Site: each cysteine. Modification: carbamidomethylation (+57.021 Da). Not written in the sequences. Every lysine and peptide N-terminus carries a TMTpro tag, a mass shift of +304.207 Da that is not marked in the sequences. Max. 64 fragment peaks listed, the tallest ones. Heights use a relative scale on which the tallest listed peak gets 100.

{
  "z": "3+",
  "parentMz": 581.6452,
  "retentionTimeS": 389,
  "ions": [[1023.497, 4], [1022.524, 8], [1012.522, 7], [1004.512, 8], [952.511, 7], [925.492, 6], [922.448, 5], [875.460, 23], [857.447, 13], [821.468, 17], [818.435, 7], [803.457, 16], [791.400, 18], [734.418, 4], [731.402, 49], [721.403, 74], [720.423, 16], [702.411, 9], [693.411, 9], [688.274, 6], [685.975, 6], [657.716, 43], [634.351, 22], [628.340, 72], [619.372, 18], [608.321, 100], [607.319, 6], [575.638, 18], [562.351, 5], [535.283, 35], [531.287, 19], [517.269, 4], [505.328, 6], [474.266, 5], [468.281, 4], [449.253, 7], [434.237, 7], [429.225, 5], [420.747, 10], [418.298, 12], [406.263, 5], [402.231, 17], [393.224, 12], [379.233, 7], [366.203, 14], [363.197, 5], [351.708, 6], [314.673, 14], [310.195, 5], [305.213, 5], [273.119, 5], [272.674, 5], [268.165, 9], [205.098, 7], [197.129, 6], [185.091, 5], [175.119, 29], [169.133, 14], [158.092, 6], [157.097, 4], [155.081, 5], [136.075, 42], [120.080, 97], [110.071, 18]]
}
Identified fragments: 175.119 y1 +R, 363.197 y3 +TS, 434.237 y4 +A, 535.283 y5 +T, 634.351 y6 +V, 731.402 y7 +P, 366.203 y7^2, 818.435 y8 +S, 875.460 y9 +G, 1022.524 y10 +F, 406.263 b1 +T, 608.321 b3 +SD, 721.403 b4 +I, 925.492 b6 +FG, 1012.522 b7 +S, 158.092 y1-NH3, 517.269 y5-H2O, 857.447 y9-H2O, 429.225 y9-H2O^2, 1004.512 y10-H2O, 693.411 a4, 575.638 parent-H2O^3, 157.097 internal-SP-CO, 169.133 internal-PV-CO, 185.091 internal-SP, 197.129 internal-PV, 205.098 internal-FG, 120.080 imm. F, 305.213 intact tag
Interpretation: TSDIFGSPVTATSR
Reliability: 0.99
Elemental formula: C69[13C]7H124N18[15N]2O26 | Precursor error: -1.9 ppm | Intensity explained: 56% | Protein match: Jupiter microtubule associated homolog 2 (JPT2, Q9H910) | Protein positions: 91-104 | Observed mass: 1741.914 Da

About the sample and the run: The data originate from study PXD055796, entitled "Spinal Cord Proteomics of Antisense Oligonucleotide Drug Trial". Organism of origin: Homo sapiens. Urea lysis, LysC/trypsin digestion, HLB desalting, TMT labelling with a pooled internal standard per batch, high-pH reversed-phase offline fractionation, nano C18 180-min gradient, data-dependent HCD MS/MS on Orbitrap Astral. Sample conditions: run type: fraction series; material: spinal cord tissue; extract: high-pH reversed-phase peptide fraction; fraction: 86. For digestion, trypsin was used. Peptides were fragmented with HCD and the spectra were recorded on Orbitrap Astral.